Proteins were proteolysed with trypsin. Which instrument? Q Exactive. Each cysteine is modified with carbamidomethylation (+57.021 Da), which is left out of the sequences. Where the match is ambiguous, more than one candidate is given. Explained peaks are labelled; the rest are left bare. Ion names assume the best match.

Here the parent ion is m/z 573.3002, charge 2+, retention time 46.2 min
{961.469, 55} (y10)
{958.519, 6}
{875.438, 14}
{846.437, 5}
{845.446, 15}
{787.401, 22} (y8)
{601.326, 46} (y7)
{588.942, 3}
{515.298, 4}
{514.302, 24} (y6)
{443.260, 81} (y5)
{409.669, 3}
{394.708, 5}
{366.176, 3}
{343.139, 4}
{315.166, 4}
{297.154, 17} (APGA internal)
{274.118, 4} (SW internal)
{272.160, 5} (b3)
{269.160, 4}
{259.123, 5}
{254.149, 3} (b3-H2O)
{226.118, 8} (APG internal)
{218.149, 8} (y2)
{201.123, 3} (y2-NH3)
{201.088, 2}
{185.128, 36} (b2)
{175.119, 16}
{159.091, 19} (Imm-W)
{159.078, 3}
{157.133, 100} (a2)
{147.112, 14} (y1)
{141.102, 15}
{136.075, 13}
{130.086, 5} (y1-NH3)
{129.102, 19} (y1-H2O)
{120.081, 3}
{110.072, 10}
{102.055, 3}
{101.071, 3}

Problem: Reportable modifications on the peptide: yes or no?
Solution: None.

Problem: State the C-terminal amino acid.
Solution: It is lysine (K).

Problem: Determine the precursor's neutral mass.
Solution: From (m/z − 1.00728) × 2 we get 1144.586 Da.

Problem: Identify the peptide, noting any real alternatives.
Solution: AISSWSAPGAAK
Probability correct: 0.99
Close rivals: none

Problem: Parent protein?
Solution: AT11334p (BcDNA:AT11334, Q9VK88), residues 109 to 120.